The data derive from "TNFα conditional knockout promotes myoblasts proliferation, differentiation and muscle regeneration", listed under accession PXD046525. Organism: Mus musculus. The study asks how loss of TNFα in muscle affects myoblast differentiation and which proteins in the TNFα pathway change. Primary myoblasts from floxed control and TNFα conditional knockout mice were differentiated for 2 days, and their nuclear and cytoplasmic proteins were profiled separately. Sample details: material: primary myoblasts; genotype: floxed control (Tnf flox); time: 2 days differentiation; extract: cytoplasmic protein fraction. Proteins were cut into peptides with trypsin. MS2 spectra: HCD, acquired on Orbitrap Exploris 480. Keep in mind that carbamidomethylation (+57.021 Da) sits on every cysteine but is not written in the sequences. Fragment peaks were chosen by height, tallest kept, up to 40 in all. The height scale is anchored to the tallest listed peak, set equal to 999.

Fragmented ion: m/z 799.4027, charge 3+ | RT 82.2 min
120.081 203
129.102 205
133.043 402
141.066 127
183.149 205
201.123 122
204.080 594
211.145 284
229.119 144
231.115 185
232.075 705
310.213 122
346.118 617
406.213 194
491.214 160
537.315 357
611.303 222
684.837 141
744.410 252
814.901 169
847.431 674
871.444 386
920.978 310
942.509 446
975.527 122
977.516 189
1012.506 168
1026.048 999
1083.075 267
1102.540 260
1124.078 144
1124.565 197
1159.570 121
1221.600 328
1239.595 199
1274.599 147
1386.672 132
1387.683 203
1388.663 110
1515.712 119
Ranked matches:
1. CANPLVLLEFHCPTPQICVK: 0.99
PTMs: only the fixed ones
Mass error: +0.5 ppm
Backbone bonds with an ion: 13 of 19
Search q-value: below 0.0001
Protein match: Choline transporter-like protein 2 (Slc44a2, Q8BY89)
Residues: 95-114
Precursor neutral mass: 2395.186 Da
Peak identities: y17++ = 1026.048, b2 = 232.075, b3 = 346.118, a2 = 204.080, y8 = 942.509, a1 = 133.043, y14++ = 871.444, y10-H2O = 1221.600, y15++ = 920.978, PL internal = 211.145, y18++ = 1083.075, y9 = 1102.540, y6 = 744.410, y10-H2O++ = 611.303, y1-H2O = 129.102, PL-CO internal = 183.149, immonium F = 120.081, y11 M+1 = 1387.683, y10 = 1239.595, y3 = 406.213, y16++ = 977.516, y13++ = 814.901, y11-H2O++ = 684.837, y11 = 1386.672, PLV internal = 310.213, y12 = 1515.712